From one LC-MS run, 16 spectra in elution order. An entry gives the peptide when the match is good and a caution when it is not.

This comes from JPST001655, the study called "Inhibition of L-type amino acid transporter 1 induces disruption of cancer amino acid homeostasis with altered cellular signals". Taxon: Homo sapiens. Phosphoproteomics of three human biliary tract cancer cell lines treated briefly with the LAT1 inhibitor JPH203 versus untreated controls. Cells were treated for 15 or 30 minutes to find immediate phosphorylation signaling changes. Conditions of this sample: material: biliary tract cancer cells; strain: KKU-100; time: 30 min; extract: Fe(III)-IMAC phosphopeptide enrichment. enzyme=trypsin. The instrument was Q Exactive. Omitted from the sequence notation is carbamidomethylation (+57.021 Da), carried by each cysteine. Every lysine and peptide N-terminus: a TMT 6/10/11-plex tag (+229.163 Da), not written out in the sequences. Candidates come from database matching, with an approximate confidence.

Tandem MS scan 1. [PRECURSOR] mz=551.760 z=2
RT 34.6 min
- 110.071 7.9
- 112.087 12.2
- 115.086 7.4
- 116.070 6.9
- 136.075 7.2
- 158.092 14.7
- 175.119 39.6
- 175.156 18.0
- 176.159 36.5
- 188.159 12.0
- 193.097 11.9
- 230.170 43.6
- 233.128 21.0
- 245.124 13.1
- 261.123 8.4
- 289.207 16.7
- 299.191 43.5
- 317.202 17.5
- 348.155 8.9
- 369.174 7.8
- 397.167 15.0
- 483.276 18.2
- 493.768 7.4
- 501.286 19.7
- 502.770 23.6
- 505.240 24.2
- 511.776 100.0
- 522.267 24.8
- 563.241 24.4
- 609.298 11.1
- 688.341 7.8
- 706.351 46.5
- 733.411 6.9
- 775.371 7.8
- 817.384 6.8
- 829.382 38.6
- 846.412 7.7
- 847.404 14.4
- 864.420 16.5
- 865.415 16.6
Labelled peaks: y1 (175.119), y4 (522.267), y5 (609.298), y6 (706.351), b1 (397.167), y1-NH3 (158.092), y2-NH3 (245.124), y4-NH3 (505.240), y6-H2O (688.341), b3-H3PO4 (483.276), b3-H2O (563.241), a1 (369.174), precursor-H3PO4^2+ (502.770), internal SPY (348.155), R-NH3 immonium (112.087), Y immonium (136.075), cleaved tag (230.170)
Sequences that fit: {"S[Phospho]PSPYSR": "confident"}
Explained intensity: 43% | Residues whose order the peaks leave open: P4-S6

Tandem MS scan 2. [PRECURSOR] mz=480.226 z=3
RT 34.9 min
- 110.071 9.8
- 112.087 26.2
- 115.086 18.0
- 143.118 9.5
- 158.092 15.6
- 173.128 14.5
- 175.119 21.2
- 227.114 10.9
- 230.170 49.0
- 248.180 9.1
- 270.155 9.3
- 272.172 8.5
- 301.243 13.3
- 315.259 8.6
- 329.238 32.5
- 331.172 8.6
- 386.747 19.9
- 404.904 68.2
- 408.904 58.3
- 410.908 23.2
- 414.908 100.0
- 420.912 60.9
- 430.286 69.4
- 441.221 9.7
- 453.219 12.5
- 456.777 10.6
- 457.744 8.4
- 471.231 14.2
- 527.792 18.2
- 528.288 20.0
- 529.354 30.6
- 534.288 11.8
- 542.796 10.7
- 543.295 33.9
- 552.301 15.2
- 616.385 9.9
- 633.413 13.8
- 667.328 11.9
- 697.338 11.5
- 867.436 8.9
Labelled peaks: y1 (175.119), b1 (329.238), b2 (430.286), b3 (529.354), b4 (616.385), b5^2+ (386.747), y1-NH3 (158.092), y3-H3PO4 (331.172), b7-H3PO4^2+ (456.777), a1 (301.243), R-NH3 immonium (112.087), cleaved tag (230.170)
Sequences that fit: {"VTVSRAS[Phospho]SS[Phospho]R": "possible", "VTVSRAS[Phospho]S[Phospho]SR": "unlikely"}
Organism: Homo sapiens

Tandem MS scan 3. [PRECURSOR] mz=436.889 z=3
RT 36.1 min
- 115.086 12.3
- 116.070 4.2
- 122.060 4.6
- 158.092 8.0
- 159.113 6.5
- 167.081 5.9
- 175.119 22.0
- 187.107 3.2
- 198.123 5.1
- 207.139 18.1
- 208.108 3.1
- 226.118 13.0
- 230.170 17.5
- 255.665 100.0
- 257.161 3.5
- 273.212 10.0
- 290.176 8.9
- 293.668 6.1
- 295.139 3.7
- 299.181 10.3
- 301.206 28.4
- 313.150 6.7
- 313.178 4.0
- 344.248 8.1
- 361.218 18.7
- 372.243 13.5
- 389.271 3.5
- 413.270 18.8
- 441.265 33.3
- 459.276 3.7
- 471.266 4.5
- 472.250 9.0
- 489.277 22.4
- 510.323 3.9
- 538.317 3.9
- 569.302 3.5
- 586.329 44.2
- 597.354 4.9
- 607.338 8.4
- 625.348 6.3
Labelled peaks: y1 (175.119), y3 (361.218), y4 (489.277), y5 (586.329), y5^2+ (293.668), b1 (301.206), b2 (372.243), b3 (459.276), y1-NH3 (158.092), y2-NH3 (257.161), y4-H2O (471.266), y4-NH3 (472.250), y5-NH3 (569.302), b3-H2O (441.265), b4-H2O (538.317), b5-H3PO4 (625.348), a1 (273.212), a2 (344.248), internal SV-CO (159.113), internal SV (187.107), internal PQ-CO (198.123), internal PQ (226.118), internal PQS-H2O (295.139), internal PQS (313.150), cleaved tag (230.170)
Sequences that fit: {"AASPS[Phospho]PQSVR": "possible", "AAS[Phospho]PSPQSVR": "possible"}
Organism: Homo sapiens

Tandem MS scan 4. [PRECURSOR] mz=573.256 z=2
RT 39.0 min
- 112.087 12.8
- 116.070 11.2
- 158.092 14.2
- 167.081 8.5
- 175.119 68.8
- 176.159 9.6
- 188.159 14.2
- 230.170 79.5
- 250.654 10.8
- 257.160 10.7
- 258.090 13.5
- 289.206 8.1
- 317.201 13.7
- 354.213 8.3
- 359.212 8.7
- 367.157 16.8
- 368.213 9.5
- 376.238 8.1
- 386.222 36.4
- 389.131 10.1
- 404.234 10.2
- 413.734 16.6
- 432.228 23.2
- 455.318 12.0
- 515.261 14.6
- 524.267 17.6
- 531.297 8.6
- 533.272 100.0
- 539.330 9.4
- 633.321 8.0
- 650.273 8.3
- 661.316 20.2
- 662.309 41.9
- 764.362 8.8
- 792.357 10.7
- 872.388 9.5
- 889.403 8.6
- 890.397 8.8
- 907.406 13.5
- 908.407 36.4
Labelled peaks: y1 (175.119), y5 (662.309), b1 (317.201), y1-NH3 (158.092), y2-NH3 (257.160), b2-H3PO4 (386.222), a1 (289.206), precursor-H3PO4^2+ (524.267), internal PCM (389.131), R-NH3 immonium (112.087), cleaved tag (230.170)
Sequences that fit: {"SS[Phospho]PCMVR": "confident"}
Explained intensity: 41% | Organism: Homo sapiens | Residues whose order the peaks leave open: P3-V6

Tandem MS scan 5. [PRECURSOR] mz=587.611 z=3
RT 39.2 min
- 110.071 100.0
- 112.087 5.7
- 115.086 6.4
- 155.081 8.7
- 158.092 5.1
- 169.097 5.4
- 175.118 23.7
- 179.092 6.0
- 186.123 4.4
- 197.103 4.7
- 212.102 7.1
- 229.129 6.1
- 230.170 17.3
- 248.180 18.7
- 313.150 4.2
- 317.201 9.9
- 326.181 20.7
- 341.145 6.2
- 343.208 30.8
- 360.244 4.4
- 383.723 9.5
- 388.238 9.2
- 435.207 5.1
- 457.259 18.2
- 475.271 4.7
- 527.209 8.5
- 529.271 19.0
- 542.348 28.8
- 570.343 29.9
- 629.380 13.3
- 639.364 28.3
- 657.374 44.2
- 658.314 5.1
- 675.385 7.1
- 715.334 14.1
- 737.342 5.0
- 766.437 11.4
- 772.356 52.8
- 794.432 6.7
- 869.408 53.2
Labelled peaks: y1 (175.118), y3 (343.208), y5 (529.271), y6 (658.314), y7 (715.334), y8 (772.356), y9 (869.408), y9^2+ (435.207), b1 (317.201), b2 (388.238), b3 (475.271), y1-NH3 (158.092), y2-NH3 (229.129), y3-NH3 (326.181), b3-H2O (457.259), b4-H2O (570.343), b5-H3PO4 (657.374), b5-H2O (737.342), b6-H3PO4 (794.432), a2 (360.244), internal PG (155.081), internal PA (169.097), internal PGG (212.102), internal PGGE (341.145), internal PGGEGE (527.209), H immonium (110.071), R-NH3 immonium (112.087), cleaved tag (230.170)
Sequences that fit: {"SASLS[Phospho]HPGGEGEPAR": "likely", "SAS[Phospho]LSHPGGEGEPAR": "unlikely"}
Organism: Homo sapiens

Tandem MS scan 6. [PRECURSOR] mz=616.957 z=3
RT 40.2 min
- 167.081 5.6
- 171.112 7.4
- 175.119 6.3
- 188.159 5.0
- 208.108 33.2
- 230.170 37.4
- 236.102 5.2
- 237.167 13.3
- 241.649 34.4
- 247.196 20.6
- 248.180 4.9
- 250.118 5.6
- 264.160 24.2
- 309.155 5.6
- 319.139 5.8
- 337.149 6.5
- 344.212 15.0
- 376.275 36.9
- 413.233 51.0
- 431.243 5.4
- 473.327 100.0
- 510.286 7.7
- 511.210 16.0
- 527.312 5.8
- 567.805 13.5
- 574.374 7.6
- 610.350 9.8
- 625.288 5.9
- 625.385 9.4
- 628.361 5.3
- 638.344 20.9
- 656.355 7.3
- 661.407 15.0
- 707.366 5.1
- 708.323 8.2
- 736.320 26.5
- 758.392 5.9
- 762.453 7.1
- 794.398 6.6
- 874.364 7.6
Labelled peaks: y1 (376.275), y2 (473.327), y2^2+ (237.167), y3 (574.374), y4 (661.407), y5 (762.453), b1 (344.212), b2 (511.210), b4 (736.320), b2-H3PO4 (413.233), b3-H3PO4 (510.286), b4-H3PO4 (638.344), a4 (708.323), cleaved tag (230.170)
Sequences that fit: {"NS[Phospho]PQSS[Phospho]PTSTPK": "probable", "NS[Phospho]PQS[Phospho]SPTSTPK": "unlikely"}
Explained intensity: 58% | Organism: Homo sapiens | Residues whose order the peaks leave open: P3-Q4, S5-P7

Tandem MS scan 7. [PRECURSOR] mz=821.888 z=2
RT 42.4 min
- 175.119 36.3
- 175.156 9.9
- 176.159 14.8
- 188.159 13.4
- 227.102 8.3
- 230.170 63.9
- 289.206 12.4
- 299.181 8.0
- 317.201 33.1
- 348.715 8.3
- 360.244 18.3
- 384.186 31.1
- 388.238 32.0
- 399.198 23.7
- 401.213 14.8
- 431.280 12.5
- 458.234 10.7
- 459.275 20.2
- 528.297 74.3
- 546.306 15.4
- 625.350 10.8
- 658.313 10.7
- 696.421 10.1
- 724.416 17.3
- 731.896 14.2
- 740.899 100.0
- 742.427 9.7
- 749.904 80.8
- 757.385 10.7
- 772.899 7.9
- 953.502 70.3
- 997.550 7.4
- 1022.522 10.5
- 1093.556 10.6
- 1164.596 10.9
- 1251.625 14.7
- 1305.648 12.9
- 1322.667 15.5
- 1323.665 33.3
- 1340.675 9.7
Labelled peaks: y1 (175.119), y3 (401.213), b1 (317.201), b2 (388.238), b3 (459.275), b4 (546.306), b6 (742.427), y3-NH3 (384.186), b4-H2O (528.297), b5-H2O (625.350), b6-H2O (724.416), b9-H3PO4 (997.550), a1 (289.206), a2 (360.244), a3 (431.280), precursor-H3PO4^2+ (772.899), cleaved tag (230.170)
Sequences that fit: {"SAASPVVS[Phospho]SM[Oxidation]PER": "possible", "SAASPVVSS[Phospho]M[Oxidation]PER": "unlikely", "SAAS[Phospho]PVVSSM[Oxidation]PER": "unlikely"}
Organism: Homo sapiens

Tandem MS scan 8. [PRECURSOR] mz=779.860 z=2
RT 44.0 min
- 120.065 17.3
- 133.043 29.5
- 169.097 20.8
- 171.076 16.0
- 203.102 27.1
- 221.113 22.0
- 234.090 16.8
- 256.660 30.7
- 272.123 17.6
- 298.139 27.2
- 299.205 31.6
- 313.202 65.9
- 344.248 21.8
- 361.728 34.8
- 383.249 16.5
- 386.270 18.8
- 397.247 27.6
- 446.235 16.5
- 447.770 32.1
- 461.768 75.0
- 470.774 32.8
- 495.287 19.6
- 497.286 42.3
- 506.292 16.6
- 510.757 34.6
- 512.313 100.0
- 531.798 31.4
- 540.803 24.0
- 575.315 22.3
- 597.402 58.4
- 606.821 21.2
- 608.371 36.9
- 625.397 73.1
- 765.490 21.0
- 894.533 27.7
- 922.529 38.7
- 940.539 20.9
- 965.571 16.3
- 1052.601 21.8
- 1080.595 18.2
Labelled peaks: y1 (120.065), y2 (221.113), b1 (386.270), b6^2+ (446.235), b7^2+ (510.757), y2-H2O (203.102), b3-H3PO4 (512.313), b4-H3PO4 (625.397), b6-H3PO4^2+ (397.247), b7-H3PO4 (922.529), b7-H3PO4^2+ (461.768), b8-H3PO4^2+ (497.286), b9-H3PO4 (1080.595), b9-H3PO4^2+ (540.803), internal PA (169.097), internal AEA (272.123), internal PAE (298.139), C(cam) immonium (133.043)
Sequences that fit: {"RGS[Phospho]LPAEASCTT": "confident"}
Explained intensity: 51% | Organism: Homo sapiens | Residues whose order the peaks leave open: G2-A6, A8-C10

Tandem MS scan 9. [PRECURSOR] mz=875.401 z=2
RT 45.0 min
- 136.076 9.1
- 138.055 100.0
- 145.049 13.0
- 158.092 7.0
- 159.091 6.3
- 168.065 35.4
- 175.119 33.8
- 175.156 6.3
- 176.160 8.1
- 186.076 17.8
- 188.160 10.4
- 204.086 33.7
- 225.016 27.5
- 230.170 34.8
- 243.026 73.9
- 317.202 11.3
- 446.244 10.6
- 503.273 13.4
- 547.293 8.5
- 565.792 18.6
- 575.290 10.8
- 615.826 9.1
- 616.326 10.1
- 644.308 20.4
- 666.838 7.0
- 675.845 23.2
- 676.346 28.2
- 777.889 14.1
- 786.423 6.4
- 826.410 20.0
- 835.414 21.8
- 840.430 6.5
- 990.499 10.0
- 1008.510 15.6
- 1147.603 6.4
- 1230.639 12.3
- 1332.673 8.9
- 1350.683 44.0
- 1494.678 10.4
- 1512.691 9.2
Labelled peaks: y1 (175.119), y9 (1008.510), b1 (317.202), b2 (446.244), b3 (575.290), y1-NH3 (158.092), y9-H2O (990.499), b4-H3PO4 (644.308), b6-H3PO4 (840.430), a3 (547.293), precursor-H3PO4^2+ (826.410), Y immonium (136.076), cleaved tag (230.170)
Sequences that fit: {"SEES[Phospho]PVYSNSSVR": "confident"}
Explained intensity: 26% | Organism: Homo sapiens | Residues whose order the peaks leave open: P5-V12

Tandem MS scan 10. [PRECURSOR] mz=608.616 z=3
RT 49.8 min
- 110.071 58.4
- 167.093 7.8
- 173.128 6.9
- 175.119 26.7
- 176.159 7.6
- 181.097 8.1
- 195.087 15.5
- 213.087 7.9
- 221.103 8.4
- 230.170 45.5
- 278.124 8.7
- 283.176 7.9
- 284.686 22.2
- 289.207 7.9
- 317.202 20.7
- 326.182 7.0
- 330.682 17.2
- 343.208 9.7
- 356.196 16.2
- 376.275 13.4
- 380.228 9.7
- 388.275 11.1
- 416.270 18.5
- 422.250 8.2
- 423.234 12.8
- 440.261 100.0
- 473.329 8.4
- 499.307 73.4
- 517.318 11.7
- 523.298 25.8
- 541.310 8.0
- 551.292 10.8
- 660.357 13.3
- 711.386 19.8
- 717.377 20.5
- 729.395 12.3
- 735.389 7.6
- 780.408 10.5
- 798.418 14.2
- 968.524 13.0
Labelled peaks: y1 (175.119), y3 (343.208), y4 (440.261), b1 (317.202), b2 (416.270), b3 (517.318), b5 (729.395), y3-NH3 (326.182), y4-H2O (422.250), y4-NH3 (423.234), y5-H3PO4 (523.298), y6-H3PO4 (660.357), y6-H3PO4^2+ (330.682), y7-H3PO4 (717.377), b3-H2O (499.307), b5-H2O (711.386), b6-H3PO4 (798.418), b8-H3PO4 (968.524), a1 (289.207), a2 (388.275), internal GH-CO (167.093), internal GH (195.087), internal PD (213.087), H immonium (110.071), cleaved tag (230.170)
Sequences that fit: {"SVTPDS[Phospho]LGHT[Phospho]PPAR": "likely", "SVT[Phospho]PDSLGHT[Phospho]PPAR": "unlikely"}
Organism: Homo sapiens

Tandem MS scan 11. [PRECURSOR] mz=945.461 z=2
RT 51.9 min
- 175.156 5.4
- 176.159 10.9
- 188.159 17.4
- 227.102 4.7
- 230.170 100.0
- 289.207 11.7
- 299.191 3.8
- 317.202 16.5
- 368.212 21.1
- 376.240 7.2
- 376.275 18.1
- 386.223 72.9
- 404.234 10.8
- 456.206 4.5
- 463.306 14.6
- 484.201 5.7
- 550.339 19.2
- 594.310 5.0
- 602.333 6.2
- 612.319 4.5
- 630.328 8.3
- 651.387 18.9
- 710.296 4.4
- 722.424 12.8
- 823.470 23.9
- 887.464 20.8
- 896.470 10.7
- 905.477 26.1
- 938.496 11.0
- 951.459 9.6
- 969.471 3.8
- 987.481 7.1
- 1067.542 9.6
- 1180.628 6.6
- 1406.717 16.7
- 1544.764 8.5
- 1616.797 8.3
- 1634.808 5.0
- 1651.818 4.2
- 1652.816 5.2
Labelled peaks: y1 (376.275), y2 (463.306), y3 (550.339), y4 (651.387), y5 (722.424), y6 (823.470), y7 (938.496), y8 (1067.542), y9 (1180.628), y11 (1406.717), b1 (317.202), b2 (484.201), b4 (710.296), b2-H3PO4 (386.223), b4-H3PO4 (612.319), b7-H3PO4 (969.471), a1 (289.207), a2 (456.206), precursor-H3PO4^2+ (896.470), internal PE (227.102), cleaved tag (230.170)
Sequences that fit: {"SS[Phospho]PELEDTATSSK": "confident"}
Explained intensity: 67% | Organism: Homo sapiens | Residues whose order the peaks leave open: P3-E4

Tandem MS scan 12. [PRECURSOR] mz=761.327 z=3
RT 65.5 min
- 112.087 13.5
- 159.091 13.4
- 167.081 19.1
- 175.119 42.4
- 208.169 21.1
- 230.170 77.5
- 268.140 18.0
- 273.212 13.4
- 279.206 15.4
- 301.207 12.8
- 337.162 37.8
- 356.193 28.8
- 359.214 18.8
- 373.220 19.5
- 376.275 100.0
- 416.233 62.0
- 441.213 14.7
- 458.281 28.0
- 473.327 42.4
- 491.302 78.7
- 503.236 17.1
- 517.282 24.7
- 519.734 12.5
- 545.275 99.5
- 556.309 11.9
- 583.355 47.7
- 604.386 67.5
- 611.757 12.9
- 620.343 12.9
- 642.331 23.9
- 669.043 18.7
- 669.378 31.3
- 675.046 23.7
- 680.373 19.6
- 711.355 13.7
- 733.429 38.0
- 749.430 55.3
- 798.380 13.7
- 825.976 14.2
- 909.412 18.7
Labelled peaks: y1 (376.275), y2 (491.302), y3 (604.386), y4 (733.429), b1 (301.207), b2 (416.233), b3 (545.275), b4 (642.331), b5-H3PO4 (711.355), b6-H3PO4 (798.380), a1 (273.212), a3 (517.282), cleaved tag (230.170)
Sequences that fit: {"ADEPS[Phospho]SEES[Phospho]DLEIDK": "possible", "ADEPSS[Phospho]EES[Phospho]DLEIDK": "unlikely"}

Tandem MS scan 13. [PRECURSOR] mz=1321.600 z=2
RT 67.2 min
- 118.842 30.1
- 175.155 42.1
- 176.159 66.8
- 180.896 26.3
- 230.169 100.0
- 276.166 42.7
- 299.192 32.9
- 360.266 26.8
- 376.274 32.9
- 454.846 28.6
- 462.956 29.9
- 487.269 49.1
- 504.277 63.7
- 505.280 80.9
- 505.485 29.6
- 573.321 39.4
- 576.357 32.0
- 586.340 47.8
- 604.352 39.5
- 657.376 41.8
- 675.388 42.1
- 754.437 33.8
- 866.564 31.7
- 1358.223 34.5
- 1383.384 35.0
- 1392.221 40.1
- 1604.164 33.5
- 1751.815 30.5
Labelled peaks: y2 (276.166), y4 (504.277), b3 (505.280), b4 (604.352), b5 (675.388), b3-H2O (487.269), b4-H2O (586.340), b5-H2O (657.376), b6-H2O (754.437), a4 (576.357), cleaved tag (230.169)
Sequences that fit: {"SSTVAPAQPDGAES[Phospho]EWTDVETR": "unlikely", "SSTVAPAQPDGAESEWT[Phospho]DVETR": "unlikely"}

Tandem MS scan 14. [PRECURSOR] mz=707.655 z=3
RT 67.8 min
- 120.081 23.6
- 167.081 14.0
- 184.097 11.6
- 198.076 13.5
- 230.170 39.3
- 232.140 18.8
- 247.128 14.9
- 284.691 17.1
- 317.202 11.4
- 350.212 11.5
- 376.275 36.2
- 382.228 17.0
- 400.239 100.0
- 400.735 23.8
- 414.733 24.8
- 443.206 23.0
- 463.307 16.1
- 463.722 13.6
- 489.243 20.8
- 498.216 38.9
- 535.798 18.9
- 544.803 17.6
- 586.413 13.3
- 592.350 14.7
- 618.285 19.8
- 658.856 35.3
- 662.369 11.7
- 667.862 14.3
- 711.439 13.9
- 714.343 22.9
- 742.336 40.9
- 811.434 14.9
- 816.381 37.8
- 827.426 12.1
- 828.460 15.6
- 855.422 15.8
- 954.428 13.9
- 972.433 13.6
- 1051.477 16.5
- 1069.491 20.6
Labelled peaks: y2 (232.140), y4 (489.243), y5 (618.285), y7 (816.381), b1 (317.202), b2 (498.216), b4 (742.336), b5 (855.422), y8-H3PO4^2+ (443.206), y9-H3PO4 (972.433), y10-H3PO4 (1069.491), b2-H3PO4 (400.239), a4 (714.343), a5 (827.426), F immonium (120.081), cleaved tag (230.170)
Sequences that fit: {"ST[Phospho]PFIVPSS[Phospho]PTEQEGR": "probable"}
Explained intensity: 53% | Organism: Homo sapiens | Residues whose order the peaks leave open: P3-F4, V6-S9, P10-T11, Q13-E14, G15-R16

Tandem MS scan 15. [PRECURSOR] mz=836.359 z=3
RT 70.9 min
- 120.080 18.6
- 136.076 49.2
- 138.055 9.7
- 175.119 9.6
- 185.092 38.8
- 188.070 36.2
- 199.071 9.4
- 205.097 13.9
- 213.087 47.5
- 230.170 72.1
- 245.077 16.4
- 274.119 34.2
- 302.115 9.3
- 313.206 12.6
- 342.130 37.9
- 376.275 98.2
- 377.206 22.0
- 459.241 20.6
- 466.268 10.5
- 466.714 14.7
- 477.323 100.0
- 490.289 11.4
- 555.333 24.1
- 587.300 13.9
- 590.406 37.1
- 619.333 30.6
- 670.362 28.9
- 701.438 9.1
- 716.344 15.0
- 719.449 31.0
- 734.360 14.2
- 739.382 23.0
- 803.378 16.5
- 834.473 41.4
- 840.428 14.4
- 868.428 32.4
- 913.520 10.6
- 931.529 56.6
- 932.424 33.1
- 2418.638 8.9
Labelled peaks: y1 (376.275), y2 (477.323), y3 (590.406), y4 (719.449), y5 (834.473), y6 (931.529), y6^2+ (466.268), b1 (377.206), b2 (490.289), b3 (619.333), b4 (734.360), y4-H2O (701.438), y6-H2O (913.520), b3-CH4SO (555.333), b4-CH4SO (670.362), b4-H2O (716.344), b5-H3PO4 (803.378), b6-H3PO4 (932.424), internal PD-CO (185.092), internal PD (213.087), internal ED (245.077), internal EPD (342.130), Y immonium (136.076), cleaved tag (230.170)
Sequences that fit: {"M[Oxidation]LEDS[Phospho]ESS[Phospho]YEPDELTK": "possible", "M[Oxidation]LEDS[Phospho]ES[Phospho]SYEPDELTK": "possible", "M[Oxidation]LEDS[Phospho]ESSY[Phospho]EPDELTK": "unlikely"}
Organism: Homo sapiens

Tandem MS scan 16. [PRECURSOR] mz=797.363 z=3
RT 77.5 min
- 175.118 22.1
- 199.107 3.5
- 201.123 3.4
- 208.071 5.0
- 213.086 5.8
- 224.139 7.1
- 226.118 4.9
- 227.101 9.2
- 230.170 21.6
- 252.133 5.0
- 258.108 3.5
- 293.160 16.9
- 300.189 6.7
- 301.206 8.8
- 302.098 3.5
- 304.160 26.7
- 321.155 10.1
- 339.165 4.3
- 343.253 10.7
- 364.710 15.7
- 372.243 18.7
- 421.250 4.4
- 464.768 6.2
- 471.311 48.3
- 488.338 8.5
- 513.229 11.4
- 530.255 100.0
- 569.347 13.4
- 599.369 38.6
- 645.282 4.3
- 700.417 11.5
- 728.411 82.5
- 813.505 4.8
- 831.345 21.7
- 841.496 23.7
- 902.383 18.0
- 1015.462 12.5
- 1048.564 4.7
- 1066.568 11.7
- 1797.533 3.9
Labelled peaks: y1 (175.118), y2 (304.160), y4 (530.255), y5 (645.282), y7 (831.345), y8 (902.383), y9 (1015.462), b1 (301.206), b2 (372.243), b3 (471.311), b4 (599.369), b5 (728.411), b6 (841.496), y4-NH3 (513.229), a5 (700.417), a6 (813.505), internal PE-CO (199.107), internal LS (201.123), internal DP (213.086), internal PE (227.101), internal QE (258.108), internal GED (302.098), cleaved tag (230.170)
Sequences that fit: {"AAVQELSS[Phospho]S[Phospho]ILAGEDPEER": "likely", "AAVQELS[Phospho]SS[Phospho]ILAGEDPEER": "unlikely", "AAVQELS[Phospho]S[Phospho]SILAGEDPEER": "unlikely"}
Organism: Homo sapiens